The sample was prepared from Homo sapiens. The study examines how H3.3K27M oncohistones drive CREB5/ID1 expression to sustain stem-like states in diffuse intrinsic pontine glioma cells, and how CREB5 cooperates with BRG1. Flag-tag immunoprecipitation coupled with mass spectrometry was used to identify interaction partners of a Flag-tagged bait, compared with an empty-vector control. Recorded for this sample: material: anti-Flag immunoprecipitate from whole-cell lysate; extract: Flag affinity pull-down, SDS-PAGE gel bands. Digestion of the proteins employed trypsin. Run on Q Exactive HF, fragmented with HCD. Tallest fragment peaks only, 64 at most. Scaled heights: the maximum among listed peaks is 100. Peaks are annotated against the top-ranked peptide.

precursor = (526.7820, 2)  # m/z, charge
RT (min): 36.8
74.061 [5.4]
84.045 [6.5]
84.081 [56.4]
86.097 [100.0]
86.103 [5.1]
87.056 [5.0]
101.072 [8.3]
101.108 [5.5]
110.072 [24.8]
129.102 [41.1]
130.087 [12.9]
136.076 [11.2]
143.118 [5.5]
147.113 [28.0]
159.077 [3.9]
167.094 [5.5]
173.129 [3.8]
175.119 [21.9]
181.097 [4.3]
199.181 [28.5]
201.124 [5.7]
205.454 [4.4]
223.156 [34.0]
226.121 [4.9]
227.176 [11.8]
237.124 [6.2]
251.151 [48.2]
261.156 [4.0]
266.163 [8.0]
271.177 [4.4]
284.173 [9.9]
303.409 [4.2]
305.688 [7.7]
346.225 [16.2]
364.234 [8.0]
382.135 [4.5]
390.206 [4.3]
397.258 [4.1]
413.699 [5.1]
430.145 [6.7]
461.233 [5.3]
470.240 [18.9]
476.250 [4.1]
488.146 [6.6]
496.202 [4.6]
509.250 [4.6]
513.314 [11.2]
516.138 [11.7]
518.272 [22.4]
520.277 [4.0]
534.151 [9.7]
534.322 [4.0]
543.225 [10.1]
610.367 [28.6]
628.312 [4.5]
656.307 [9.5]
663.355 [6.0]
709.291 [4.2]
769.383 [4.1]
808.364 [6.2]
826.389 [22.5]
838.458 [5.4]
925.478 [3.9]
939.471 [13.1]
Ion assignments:
ion	m/z
immonium E-H2O	84.045
immonium K-NH3	84.081
immonium L/I	86.097
immonium K	101.108
immonium H	110.072
y1-H2O	129.102
y1-NH3	130.087
y1	147.113
a2	199.181
internal HI-CO	223.156
b2	227.176
internal HI	251.151
y2-H2O	266.163
y2	284.173
b3	390.206
y3	397.258
y6^2	413.699
y7-H2O^2	461.233
y7^2	470.240
parent-NH3^2	518.272
y4	534.322
internal LM[Dioxidation]EH	543.225
a5	628.312
b5	656.307
y5	663.355
b6	769.383
y6	826.389
y7	939.471
Interpretation: ILM[Dioxidation]EHIHK
Est. probability: 0.90
Modified residues: dioxidation on M3; Theoretical neutral mass: 1051.5485 Da; Explained intensity: 68%; Cleavages seen: 7 of 7; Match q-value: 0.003; Protein match: Large ribosomal subunit protein eL19 (RPL19, P84098); Taxon: Homo sapiens; Measured neutral mass: 1051.549 Da; Residues the ladder does not order: none